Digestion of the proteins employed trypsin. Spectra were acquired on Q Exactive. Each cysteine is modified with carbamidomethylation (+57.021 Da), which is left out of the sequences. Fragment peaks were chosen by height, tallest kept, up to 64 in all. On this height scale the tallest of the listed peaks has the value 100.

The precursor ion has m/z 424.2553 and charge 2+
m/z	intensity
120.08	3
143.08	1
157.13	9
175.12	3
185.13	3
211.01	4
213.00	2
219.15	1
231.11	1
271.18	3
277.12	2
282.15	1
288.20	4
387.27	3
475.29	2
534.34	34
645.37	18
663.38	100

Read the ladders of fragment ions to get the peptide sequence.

The precursor at m/z 424.2553 with charge 2+ has a neutral mass of 846.496 Da.

y series | from C-terminus | start H2O + H+ (19.018):
y1 175.12: +156.10 = R
y2 288.20: +113.08 = L/I
y3 387.27: +99.07 = V
y4 534.34: +147.07 = F
y5 663.38: +129.04 = E
Last y -> MH+ (whole peptide): 184.12 = maybe A + L/I; order not shown

The steps fix [184.12]EFVLR, where a mass stands for residues that they leave open. L is written for L/I.

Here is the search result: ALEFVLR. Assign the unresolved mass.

Gap 184.12 -> AL (184.121)
Its calculated mass is 846.496 Da, and the precursor gives 846.496.

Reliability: very strong
Peak annotations: 120.08 -> imm. F, 157.13 -> a2, 175.12 -> y1, 185.13 -> b2, 271.18 -> y2-NH3, 277.12 -> EF internal, 288.20 -> y2, 387.27 -> y3, 534.34 -> y4, 645.37 -> y5-H2O, 663.38 -> y5